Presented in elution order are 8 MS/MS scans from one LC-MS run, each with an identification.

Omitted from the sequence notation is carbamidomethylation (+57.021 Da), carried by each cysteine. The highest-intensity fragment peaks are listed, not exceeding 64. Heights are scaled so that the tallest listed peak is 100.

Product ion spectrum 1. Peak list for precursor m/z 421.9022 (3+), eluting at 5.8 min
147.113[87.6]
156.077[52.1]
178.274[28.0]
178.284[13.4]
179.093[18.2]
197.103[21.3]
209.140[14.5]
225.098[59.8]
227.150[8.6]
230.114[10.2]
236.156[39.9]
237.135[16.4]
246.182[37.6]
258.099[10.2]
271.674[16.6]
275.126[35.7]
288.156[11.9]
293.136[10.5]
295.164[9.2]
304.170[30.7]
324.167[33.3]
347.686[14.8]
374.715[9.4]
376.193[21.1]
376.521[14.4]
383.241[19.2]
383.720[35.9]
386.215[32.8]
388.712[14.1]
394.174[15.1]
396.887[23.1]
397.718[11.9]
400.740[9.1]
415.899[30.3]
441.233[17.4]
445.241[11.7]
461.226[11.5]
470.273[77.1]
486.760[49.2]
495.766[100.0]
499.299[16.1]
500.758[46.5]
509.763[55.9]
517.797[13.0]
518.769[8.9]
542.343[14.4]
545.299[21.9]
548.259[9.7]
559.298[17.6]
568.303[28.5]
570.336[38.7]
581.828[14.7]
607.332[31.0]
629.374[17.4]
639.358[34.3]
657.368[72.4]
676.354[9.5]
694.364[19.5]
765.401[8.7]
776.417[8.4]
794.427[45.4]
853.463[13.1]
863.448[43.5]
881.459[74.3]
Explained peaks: 147.113: y1 | 197.103: SH-CO internal | 209.140: HV-CO internal | 225.098: SH internal | 230.114: b2 | 237.135: HV internal | 246.182: y2 | 295.164: y5-H2O^2 | 304.170: y5^2 | 324.167: SHV internal | 347.686: y6^2 | 383.241: y3 | 386.215: b3 | 388.712: b7-H2O^2 | 397.718: b7^2 | 415.899: parent-H2O^3 | 441.233: b8^2 | 461.226: HSHV internal | 470.273: y4 | 499.299: b4 | 500.758: b9-H2O^2 | 509.763: b9^2 | 517.797: y9^2 | 542.343: a5 | 559.298: b10^2 | 570.336: b5 | 581.828: y10^2 | 607.332: y5 | 629.374: a6 | 639.358: b6-H2O | 657.368: b6 | 676.354: y6-H2O | 694.364: y6 | 765.401: y7 | 776.417: b7-H2O | 794.427: b7 | 853.463: a8 | 863.448: b8-H2O | 881.459: b8
Top candidate: TQRIASHSHVK
Chance of being right: 99%
Other contenders: none found
Formula: C53H90N20O16

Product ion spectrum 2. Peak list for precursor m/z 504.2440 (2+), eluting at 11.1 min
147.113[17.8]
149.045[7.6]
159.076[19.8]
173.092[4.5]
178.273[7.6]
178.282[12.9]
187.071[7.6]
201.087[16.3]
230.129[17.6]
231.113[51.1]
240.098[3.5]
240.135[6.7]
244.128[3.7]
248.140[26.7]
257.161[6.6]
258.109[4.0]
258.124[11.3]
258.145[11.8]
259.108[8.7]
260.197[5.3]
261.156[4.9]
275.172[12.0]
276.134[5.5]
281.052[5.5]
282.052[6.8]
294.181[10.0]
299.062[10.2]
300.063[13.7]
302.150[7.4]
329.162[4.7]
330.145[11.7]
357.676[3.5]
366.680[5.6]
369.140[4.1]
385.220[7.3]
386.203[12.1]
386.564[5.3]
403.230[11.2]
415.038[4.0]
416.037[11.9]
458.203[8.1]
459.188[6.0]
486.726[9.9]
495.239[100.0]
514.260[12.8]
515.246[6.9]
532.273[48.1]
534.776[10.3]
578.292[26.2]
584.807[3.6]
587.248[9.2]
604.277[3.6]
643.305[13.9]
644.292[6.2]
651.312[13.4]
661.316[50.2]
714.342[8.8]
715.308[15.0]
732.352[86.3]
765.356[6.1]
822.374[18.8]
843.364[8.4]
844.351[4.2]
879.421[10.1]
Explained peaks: 147.113: y1 | 173.092: AE-CO internal | 201.087: AE internal | 240.098: EQ-H2O internal | 248.140: a2 | 257.161: y2-H2O | 258.109: EQ internal | 258.124: b2-H2O | 258.145: y2-NH3 | 259.108: b2-NH3 | 275.172: y2 | 276.134: b2 | 329.162: b3-H2O | 330.145: b3-NH3 | 357.676: y6-H2O^2 | 366.680: y6^2 | 385.220: y3-H2O | 386.203: y3-NH3 | 403.230: y3 | 458.203: b4-H2O | 459.188: b4-NH3 | 495.239: parent-H2O^2 | 514.260: y4-H2O | 515.246: y4-NH3 | 532.273: y4 | 587.248: b5-H2O | 643.305: y5-H2O | 644.292: y5-NH3 | 661.316: y5 | 714.342: y6-H2O | 715.308: b6-H2O | 732.352: y6 | 843.364: b7-H2O | 844.351: b7-NH3 | 879.421: y7
Top candidate: QFAEEQQK
Chance of being right: 99%
Other contenders: none found
Formula: C43H66N12O16

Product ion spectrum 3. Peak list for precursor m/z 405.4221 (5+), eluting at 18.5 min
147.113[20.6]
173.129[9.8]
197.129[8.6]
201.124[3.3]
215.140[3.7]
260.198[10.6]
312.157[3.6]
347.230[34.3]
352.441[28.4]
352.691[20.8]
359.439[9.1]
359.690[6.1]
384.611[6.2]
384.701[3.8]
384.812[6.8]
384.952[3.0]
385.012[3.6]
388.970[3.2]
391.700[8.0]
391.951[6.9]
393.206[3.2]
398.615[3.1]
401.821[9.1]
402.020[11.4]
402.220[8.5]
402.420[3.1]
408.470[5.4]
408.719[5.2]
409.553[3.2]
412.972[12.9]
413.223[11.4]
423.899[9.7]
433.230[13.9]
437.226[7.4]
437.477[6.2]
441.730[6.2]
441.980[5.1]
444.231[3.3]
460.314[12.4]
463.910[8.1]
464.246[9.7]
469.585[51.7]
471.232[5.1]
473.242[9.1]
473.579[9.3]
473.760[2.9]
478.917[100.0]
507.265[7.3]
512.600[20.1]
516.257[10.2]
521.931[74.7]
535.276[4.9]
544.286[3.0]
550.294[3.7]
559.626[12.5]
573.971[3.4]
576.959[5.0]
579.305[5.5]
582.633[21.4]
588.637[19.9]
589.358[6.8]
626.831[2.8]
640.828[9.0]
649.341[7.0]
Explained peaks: 147.113: y1 | 173.129: IS-CO internal | 201.124: IS internal | 260.198: y2 | 347.230: y3 | 393.206: b7^2 | 401.821: parent-H2O^5 | 402.020: parent-NH3^5 | 402.220: parent-NH3^5+i | 402.420: parent-NH3^5+2i | 409.553: b11^3 | 433.230: b12^3 | 460.314: y4 | 471.232: b4 | 478.917: b13^3 | 521.931: b14^3 | 559.626: b15^3 | 588.637: b16^3 | 589.358: y5 | 640.828: b12-NH3^2 | 649.341: b12^2
Top candidate: NAREGTRSPRTAHEISLK
Chance of being right: 99%
Other contenders: none found
Formula: C83H143N31O28

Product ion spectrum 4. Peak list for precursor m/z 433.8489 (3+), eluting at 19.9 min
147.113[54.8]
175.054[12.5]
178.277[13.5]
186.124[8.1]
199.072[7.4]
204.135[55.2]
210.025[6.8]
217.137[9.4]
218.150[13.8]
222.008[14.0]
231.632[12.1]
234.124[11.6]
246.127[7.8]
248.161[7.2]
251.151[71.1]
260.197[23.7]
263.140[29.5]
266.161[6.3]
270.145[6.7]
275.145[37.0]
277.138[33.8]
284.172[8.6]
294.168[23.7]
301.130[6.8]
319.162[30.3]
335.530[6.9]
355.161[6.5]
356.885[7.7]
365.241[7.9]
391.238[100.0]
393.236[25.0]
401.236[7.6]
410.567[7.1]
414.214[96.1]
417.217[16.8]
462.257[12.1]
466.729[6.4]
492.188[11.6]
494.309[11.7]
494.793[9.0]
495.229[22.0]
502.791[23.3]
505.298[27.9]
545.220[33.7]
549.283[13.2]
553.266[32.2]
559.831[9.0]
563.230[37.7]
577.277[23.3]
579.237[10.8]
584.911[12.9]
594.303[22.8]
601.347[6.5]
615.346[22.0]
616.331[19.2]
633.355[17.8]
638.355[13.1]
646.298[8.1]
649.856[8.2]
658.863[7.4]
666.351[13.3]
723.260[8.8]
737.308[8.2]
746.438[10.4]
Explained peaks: 147.113: y1 | 186.124: y2-H2O | 204.135: y2 | 251.151: b2 | 319.162: y3 | 414.214: b3 | 545.220: y5-H2O | 549.283: a4 | 563.230: y5 | 577.277: b4 | 723.260: y6 | 737.308: b5
Top candidate: LHYYCEDDGK
Chance of being right: 99%
Other contenders: none found
Formula: C56H78N14O20S

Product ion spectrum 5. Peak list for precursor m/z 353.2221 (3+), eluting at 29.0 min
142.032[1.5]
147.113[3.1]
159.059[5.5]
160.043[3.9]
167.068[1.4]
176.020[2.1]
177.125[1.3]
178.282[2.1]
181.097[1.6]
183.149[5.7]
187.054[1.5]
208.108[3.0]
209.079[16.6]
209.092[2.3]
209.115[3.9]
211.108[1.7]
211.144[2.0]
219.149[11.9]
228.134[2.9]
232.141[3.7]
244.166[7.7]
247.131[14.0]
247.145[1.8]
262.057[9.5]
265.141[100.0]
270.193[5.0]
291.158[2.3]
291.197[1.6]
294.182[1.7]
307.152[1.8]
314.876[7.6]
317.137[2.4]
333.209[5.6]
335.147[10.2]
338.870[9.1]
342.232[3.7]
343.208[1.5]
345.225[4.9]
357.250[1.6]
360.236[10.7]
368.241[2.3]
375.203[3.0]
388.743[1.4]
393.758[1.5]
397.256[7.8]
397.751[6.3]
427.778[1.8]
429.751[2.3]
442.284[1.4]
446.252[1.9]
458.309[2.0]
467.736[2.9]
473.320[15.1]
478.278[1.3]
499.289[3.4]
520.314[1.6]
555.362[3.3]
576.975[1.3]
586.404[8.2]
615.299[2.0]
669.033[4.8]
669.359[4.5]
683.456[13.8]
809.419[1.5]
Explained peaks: 147.113: y1 | 219.149: a2 | 247.145: b2 | 342.232: y6^2 | 343.208: y3-NH3 | 360.236: y3 | 375.203: b3 | 397.751: y7-NH3^2 | 473.320: y4 | 586.404: y5 | 683.456: y6
Top candidate: FVQPLLGRK
Chance of being right: 99%
Other contenders: none found
Formula: C50H84N14O11

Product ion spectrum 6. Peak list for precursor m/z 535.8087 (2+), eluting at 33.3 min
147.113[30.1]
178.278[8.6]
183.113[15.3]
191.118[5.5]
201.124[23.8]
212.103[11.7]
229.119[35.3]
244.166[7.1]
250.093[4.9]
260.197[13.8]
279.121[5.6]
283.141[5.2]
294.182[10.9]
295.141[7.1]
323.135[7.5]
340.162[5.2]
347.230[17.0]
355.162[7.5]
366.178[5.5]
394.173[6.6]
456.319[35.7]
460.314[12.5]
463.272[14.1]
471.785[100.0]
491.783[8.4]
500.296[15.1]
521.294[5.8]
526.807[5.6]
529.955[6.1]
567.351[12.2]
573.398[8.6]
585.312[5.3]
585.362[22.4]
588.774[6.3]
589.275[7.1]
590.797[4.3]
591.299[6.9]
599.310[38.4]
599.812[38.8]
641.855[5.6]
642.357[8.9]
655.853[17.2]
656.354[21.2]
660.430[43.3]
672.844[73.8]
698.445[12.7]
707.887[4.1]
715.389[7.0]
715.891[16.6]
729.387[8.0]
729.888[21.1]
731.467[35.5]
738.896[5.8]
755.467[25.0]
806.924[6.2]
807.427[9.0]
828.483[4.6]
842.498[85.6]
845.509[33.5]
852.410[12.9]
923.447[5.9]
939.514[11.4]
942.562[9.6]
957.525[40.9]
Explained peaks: 147.113: y1 | 201.124: a2 | 229.119: b2 | 260.197: y2 | 355.162: b4-H2O | 456.319: y4 | 526.807: parent-H2O^2 | 567.351: y5-H2O | 585.362: y5 | 698.445: y6 | 755.467: y7 | 842.498: y8 | 939.514: y9-H2O | 957.525: y9
Top candidate: LDSGIEPVLK
Chance of being right: 99%
Other contenders: none found
Formula: C48H83N11O16

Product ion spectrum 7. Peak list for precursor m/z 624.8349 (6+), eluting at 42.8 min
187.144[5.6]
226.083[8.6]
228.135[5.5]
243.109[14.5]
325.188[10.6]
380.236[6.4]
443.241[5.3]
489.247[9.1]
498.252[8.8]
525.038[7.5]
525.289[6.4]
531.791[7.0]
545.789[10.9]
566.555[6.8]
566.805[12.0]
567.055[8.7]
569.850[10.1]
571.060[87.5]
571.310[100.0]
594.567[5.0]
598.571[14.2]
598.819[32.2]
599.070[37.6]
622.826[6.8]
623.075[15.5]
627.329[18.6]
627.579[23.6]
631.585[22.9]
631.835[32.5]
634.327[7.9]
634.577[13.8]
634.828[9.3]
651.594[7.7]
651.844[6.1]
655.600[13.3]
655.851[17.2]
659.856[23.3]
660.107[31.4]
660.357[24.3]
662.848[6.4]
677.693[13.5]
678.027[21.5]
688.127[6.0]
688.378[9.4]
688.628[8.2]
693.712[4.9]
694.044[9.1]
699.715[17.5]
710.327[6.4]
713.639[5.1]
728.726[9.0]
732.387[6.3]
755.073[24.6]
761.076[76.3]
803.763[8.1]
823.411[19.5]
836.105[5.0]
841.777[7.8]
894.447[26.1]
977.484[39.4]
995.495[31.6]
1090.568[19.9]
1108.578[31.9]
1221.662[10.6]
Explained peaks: 380.236: y10^3 | 489.247: b10-H2O^2 | 498.252: b10^2 | 545.789: b11-H2O^2 | 569.850: y10^2 | 699.715: y18^3 | 710.327: b7 | 728.726: y19^3 | 732.387: b14^2 | 761.076: y20^3 | 803.763: y21^3 | 823.411: b8 | 841.777: y22^3 | 894.447: b9 | 977.484: b10-H2O | 995.495: b10 | 1090.568: b11-H2O | 1108.578: b11 | 1221.662: b12
Top candidate: (-17.03)-QGAIYHGLATLLNQPSPMMQRISDRRGSGKPRPK
Chance of being right: 90%
Other contenders: none found
Formula: C161H267N53O46S2

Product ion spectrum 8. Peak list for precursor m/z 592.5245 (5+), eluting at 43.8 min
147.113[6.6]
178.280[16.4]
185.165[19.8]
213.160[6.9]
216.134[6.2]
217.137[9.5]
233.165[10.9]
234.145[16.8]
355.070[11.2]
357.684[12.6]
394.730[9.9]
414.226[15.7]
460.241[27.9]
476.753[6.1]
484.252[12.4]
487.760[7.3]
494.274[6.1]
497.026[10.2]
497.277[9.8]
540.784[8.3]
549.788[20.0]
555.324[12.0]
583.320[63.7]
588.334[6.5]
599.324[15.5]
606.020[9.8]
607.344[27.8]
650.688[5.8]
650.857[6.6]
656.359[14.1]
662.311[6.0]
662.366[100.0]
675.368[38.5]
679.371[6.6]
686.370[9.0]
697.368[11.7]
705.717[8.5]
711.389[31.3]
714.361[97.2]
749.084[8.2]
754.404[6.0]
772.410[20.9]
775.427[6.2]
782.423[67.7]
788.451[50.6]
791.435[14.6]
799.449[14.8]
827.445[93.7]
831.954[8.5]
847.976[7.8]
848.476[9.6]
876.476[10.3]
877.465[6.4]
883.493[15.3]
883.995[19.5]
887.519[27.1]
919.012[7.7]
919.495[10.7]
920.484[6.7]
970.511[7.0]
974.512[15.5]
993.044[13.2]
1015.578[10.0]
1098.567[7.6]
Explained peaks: 147.113: y1 | 185.165: VI-CO internal | 213.160: VI internal | 216.134: y2-H2O | 234.145: y2 | 357.684: b6^2 | 394.730: y7^2 | 414.226: b7^2 | 460.241: y4 | 484.252: b4 | 487.760: b8^2 | 555.324: a5 | 583.320: b5 | 588.334: y5 | 607.344: y11^2 | 650.857: y12^2 | 662.366: y18^3 | 675.368: y6 | 679.371: y13^2 | 686.370: a6 | 711.389: y19^3 | 714.361: b6 | 749.084: y20^3 | 788.451: y7 | 799.449: a7 | 827.445: b7 | 887.519: y8 | 974.512: b8 | 993.044: y18^2 | 1015.578: y9
Top candidate: ERPTVMLFPFRNLGSPTQVISKPESK
Chance of being right: 99%
Other contenders: none found
Formula: C133H216N36O38S

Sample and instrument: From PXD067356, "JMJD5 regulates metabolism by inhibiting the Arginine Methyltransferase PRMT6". Species listed for the study: Homo sapiens and Mus musculus. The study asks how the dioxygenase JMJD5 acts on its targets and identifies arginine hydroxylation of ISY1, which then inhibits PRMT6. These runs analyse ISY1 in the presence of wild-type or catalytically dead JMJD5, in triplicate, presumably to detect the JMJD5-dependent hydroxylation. The enzyme used for digestion was trypsin. Instrument = Orbitrap Fusion Lumos; fragmentation = HCD.